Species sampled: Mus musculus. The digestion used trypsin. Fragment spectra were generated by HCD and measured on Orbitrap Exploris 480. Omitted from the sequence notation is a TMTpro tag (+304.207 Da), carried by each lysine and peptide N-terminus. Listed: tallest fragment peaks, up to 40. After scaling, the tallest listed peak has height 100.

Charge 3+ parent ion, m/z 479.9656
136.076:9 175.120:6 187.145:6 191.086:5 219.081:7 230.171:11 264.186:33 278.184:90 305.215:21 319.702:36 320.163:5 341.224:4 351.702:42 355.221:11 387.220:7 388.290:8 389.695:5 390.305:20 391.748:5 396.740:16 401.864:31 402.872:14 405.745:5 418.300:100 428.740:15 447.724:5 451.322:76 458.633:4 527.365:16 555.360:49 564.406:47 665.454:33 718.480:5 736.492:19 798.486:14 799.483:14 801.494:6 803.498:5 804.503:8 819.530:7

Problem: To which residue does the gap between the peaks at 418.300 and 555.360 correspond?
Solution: A difference of 137.060 is observed; it matches histidine (H), residue mass 137.059.

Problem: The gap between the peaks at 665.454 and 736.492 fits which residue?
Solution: Observed difference: 71.038. Matching residue: alanine (A). Residue mass: 71.037.

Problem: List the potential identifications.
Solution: LHM[Oxidation]ATLK (very high, 99%)

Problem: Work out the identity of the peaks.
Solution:
451.322,y1
564.406,y2
665.454,y3
736.492,y4
418.300,b1
555.360,b2
278.184,b2(2+)
351.702,b3(2+)
387.220,b4(2+)
718.480,y4-18
819.530,y5-64
428.740,b5-18(2+)
390.305,a1
527.365,a2
458.633,precursor-64(3+)
191.086,int(M[Oxidation]A-28)
219.081,int(M[Oxidation]A)
305.215,tag ion

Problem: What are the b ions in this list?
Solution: b1, b2, b3 and b4.

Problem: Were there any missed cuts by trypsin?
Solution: It has none.

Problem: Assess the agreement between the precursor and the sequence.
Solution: The computed m/z is 479.9630; the error is therefore +5.5 ppm.

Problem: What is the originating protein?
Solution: StAR-related lipid transfer protein 7, mitochondrial (Stard7, Q8R1R3), residues 321 to 327.